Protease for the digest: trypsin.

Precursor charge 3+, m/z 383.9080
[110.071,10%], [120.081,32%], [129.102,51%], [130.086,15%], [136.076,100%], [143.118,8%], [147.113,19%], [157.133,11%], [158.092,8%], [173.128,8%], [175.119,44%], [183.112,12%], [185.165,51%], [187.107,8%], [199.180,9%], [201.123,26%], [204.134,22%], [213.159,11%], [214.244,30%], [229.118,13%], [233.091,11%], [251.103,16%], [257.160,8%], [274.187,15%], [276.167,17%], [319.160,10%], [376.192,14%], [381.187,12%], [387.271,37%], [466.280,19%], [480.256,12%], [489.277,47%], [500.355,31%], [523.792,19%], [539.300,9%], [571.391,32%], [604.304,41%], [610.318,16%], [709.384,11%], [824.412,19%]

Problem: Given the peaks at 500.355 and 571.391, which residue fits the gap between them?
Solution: Here the gap is 71.036, a match for alanine (A) with its residue mass of 71.037.

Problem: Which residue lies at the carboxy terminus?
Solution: R (arginine).

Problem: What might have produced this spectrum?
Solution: KHDVVALIVR (firm)

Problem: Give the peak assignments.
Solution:
- y1, 175.119
- y3, 387.271
- y5, 571.391
- y4, 500.355
- y2, 274.187
- b4, 480.256
- b3, 381.187
- imm. H, 110.071
- y1-NH3, 158.092
- y2-NH3, 257.160